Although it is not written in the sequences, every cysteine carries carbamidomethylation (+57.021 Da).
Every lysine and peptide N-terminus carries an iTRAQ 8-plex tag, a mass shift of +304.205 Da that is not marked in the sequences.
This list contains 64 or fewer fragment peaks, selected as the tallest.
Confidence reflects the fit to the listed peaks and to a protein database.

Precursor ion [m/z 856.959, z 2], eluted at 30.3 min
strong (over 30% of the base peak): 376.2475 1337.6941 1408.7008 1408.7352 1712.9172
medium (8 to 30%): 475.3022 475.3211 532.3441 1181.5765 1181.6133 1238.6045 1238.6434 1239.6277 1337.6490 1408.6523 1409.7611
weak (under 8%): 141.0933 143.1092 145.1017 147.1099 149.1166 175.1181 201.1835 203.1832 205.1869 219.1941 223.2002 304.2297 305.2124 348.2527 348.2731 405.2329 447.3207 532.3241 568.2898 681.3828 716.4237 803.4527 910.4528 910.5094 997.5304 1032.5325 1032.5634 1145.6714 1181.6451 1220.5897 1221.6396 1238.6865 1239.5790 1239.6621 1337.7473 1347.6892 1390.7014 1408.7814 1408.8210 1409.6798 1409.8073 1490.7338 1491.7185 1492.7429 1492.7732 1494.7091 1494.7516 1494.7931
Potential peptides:
1) AVGPSSTQLYMVR	0.99
PTMs: only the fixed ones | Formula: C68[13C]7H125N20[15N]O22S | Backbone bonds with an ion: 9 of 12 | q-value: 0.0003 | Neutral mass: 1711.903 Da | Residues the ladder does not order: P4-S5, T7-Q8, M11-V12
Assigned peaks:
| m/z | ion |
|---|---|
| 175.1181 | y1 |
| 305.2124 | cleaved tag |
| 348.2527 | a1 |
| 376.2475 | b1 |
| 405.2329 | y3 |
| 447.3207 | a2 |
| 475.3211 | b2 |
| 532.3441 | b3 |
| 568.2898 | y4 |
| 681.3828 | y5 |
| 716.4237 | b5 |
| 803.4527 | b6 |
| 997.5304 | y8 |
| 1032.5634 | b8 |
| 1181.6133 | y10 |
| 1220.5897 | y11-H2O |
| 1238.6045 | y11 |
| 1337.6941 | y12 |

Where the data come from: Species of origin: Felis catus. The protein sample was treated with trypsin for digestion. The spectra were recorded on TripleTOF 5600.